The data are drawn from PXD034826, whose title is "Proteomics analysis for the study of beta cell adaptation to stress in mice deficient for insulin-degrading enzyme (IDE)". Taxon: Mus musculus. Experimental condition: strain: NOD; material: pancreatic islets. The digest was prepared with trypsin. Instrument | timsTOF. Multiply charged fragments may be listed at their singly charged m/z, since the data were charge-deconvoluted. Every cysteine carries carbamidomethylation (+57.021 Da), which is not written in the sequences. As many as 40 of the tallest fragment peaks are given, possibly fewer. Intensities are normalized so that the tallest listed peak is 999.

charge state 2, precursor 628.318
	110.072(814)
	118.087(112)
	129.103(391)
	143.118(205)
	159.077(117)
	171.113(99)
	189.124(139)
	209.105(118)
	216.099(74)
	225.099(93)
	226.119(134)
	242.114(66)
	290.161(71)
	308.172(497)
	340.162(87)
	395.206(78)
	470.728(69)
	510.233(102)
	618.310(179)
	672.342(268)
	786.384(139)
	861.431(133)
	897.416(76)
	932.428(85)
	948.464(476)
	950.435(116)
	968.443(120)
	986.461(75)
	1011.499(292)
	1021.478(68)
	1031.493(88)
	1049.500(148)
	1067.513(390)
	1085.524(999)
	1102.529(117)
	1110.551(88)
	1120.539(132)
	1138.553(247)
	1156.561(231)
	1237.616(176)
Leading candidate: VAHSDKPGSTSAV
Assignment confidence: very high, 99%
Could also be: none
Modifications: none
Formula: C52H86N16O20
Calculated monoisotopic mass: 1254.6204 Da
Share of listed intensity explained: 70%
Bonds covered: 8 of 12
Source protein: Vesicle-associated membrane protein-associated protein A (Vapa, Q9WV55)
Position in protein: 206-218
Cleavage: one end was not made by the enzyme
Residues whose order the peaks leave open: P7-S11
Peaks accounted for: 110.072 imm(H) | 118.087 y1 | 143.118 a2 | 159.077 int SA | 171.113 b2 | 189.124 y2 | 209.105 int AH | 225.099 int HS | 242.114 int PGS | 290.161 b3-H2O | 308.172 b3 | 395.206 b4 | 510.233 b5 | 618.310 y7 | 861.431 y9 | 948.464 y10 | 1049.500 b11-H2O | 1067.513 b11 | 1085.524 y11 | 1110.551 a12 | 1120.539 b12-H2O | 1138.553 b12 | 1156.561 y12